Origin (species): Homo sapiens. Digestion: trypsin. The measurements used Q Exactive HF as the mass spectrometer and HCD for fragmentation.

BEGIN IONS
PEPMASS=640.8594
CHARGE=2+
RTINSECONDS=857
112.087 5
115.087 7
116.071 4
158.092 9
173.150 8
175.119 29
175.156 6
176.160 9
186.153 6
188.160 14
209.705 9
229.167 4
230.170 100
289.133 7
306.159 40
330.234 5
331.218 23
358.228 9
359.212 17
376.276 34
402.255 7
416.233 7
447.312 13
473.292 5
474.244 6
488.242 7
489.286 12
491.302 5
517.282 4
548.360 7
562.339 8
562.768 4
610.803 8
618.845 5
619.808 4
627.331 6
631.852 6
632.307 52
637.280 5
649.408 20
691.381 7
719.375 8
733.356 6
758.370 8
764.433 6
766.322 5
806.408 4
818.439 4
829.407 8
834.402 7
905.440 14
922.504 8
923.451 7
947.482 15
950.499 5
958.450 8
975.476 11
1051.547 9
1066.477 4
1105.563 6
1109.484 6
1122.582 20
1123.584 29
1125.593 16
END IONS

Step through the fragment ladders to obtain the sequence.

Neutral precursor mass: 1279.704 Da, from m/z 640.8594 at charge 2+.

From a start of water plus a proton (19.018), the y ions read from the C-terminal end:
y1 376.276: +357.258 = K(+229.16)
y2 447.312: +71.036 = A
y3 548.360: +101.048 = T
y4 649.408: +101.048 = T
y5 764.433: +115.025 = D
y7 922.504: +158.071 = tentatively A + S, or G + T, order unknown
End of the y ladder to MH+: 358.21 = E with the terminal +229.16

b series | from N-terminus | start H+ (1.007):
b1 359.212: +358.205 = E with the terminal +229.16
b2 416.233: +57.021 = G
b3 517.282: +101.049 = T
b4 632.307: +115.025 = D
b5 733.356: +101.049 = T
b6 834.402: +101.046 = T
b7 905.440: +71.038 = A
How far from the last b ion to MH+ minus water? 357.26 = K(+229.16)

Peptide: [TMT6plex]-EGTDTTAK[TMT6plex] | calculated mass: 1279.703 Da.

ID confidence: 0.99
Assigned peaks: 230.17 = intact tag, 632.31 = b4+, 376.28 = y1+, 331.22 = a1+, 649.41 = y4+, 359.21 = b1+, 905.44 = b7+, 447.31 = y2+, 489.29 = a3+, 922.50 = y7+, 548.36 = y3+, 416.23 = b2+, 834.40 = b6+, 631.85 = parent-H2O++, 764.43 = y5+, 733.36 = b5+, 517.28 = b3+, 806.41 = a6+